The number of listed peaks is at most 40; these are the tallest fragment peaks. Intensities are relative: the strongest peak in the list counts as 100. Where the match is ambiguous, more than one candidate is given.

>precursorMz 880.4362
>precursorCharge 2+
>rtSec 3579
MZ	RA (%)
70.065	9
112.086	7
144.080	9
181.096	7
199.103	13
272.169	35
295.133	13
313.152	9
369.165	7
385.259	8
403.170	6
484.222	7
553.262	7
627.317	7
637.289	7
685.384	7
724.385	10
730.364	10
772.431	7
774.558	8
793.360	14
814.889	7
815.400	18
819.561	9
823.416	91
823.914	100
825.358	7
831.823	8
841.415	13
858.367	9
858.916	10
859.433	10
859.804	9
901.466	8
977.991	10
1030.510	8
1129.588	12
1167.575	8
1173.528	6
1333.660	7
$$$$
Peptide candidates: {"[Carbamyl]-APTNGFVEESQTAIPR": "highly likely"}
Precursor mass error: +2.4 ppm | Matched intensity: 58% | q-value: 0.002 | Observed mass: 1758.858 Da
Annotated peaks: imm P (70.07), imm R-NH3 (112.09), y2 (272.17), b3 (313.15), y3 (385.26), b5 (484.22), b7 (730.36), y7 (772.43), y15-NH3++ (814.89), y15++ (823.42), y15++ isotope (823.91), y8 (901.47), y9 (1030.51), y10 (1129.59), y12 (1333.66)

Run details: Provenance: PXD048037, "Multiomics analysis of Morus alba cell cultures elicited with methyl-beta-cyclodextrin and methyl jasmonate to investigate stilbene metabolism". Taxon: Morus alba. Sample details: material: suspension culture cells; extract: total protein, phenol extraction, tryptic digest; time: 72 h. Digestion: trypsin. Setup: 6550 iFunnel Q-TOF LC/MS, CID.